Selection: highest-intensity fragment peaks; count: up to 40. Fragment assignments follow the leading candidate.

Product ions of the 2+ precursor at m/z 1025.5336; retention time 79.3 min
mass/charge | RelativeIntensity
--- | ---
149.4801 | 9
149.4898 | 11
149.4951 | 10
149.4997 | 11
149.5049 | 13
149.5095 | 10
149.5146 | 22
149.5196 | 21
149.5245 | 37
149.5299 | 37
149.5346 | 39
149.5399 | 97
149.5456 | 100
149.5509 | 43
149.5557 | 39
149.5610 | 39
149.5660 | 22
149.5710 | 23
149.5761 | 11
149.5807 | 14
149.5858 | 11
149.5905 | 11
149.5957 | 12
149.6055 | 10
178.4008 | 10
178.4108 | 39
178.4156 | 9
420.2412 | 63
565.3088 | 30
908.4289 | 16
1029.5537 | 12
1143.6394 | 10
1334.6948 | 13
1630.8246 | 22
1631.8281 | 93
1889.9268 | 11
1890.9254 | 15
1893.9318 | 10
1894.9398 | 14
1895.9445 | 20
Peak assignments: 565.3088 = y4, 908.4289 = y7, 1630.8246 = y14, 420.2412 = b1, 1029.5537 = b7
Sequence: [+304.2071]-DPAEALQLPMDYVQR
Confidence: 90%
Precursor error: +0.0 ppm
Bonds covered: 4 of 14
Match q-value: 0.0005
From protein: Phenylalanine--tRNA ligase alpha subunit (FARSA, Q9Y285)
Residues: 281-295
Protein's organism: Homo sapiens
Observed mass: 2049.053 Da

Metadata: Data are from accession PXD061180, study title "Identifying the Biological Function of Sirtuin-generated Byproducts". Sample from Homo sapiens. Recorded for this sample: strain: HCT116; material: cell lysate; extract: soluble fraction after 48-58 °C heat gradient; multiplexed treatments: water control, O-acetyl-ADP-ribose, ADP-ribose, nicotinamide, NAD, AMP (1 mM each). Digested with trypsin. Setup: Orbitrap Fusion Lumos, HCD.